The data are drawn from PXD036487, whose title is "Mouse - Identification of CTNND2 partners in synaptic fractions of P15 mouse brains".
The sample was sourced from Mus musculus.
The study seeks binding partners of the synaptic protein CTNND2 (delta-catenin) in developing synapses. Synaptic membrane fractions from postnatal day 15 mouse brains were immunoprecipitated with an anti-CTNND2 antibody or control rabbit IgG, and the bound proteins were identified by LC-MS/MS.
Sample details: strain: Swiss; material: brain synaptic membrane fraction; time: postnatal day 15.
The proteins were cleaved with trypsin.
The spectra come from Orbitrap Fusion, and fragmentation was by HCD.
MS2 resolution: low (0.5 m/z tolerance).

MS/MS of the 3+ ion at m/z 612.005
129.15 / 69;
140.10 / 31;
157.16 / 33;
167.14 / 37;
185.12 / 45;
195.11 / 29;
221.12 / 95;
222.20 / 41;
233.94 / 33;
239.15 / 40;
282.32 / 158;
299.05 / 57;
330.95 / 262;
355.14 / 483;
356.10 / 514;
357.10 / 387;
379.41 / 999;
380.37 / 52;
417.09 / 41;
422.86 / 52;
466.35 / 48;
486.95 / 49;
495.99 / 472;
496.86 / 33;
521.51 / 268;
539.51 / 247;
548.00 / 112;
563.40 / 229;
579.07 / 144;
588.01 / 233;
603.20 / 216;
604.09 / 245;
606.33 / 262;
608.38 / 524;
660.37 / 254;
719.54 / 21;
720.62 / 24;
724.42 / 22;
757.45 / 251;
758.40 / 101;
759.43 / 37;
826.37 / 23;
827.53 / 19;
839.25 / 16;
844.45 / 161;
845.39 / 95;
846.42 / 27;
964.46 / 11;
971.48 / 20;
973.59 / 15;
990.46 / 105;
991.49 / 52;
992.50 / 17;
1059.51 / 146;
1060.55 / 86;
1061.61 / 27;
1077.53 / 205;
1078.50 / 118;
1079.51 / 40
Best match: YRTEKPSKSPPPPPPR
ID confidence: almost certain, 99%
Alternatives: none close
Calculated monoisotopic mass: 1832.9897 Da; Matched intensity: 53%; Bonds covered: 6 of 15; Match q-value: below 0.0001; Precursor neutral mass: 1832.993 Da; Stretches of unproven order: Y1-K8, P14-R16
Fragment assignments:
185.12  y(3)²⁺ +PPR
466.35  y(4) +P
563.40  y(5) +P
282.32  y(5)²⁺
660.37  y(6) +P
757.45  y(7) +P
379.41  y(7)²⁺
990.46  b(8)
495.99  b(8)²⁺
1077.53  b(9) +S
539.51  b(9)²⁺
588.01  b(10)²⁺ +P
157.16  y(1)-H2O
724.42  b(13)-H2O²⁺
521.51  y(10)-H2O²⁺ or b(14)³⁺
579.07  y(11)²⁺ or b(10)-H2O²⁺
844.45  y(8) or b(7)-H2O
1059.51  y(10) or b(9)-H2O
606.33  precursor-H2O³⁺
991.49  b(8) 13C
1078.50  b(9) 13C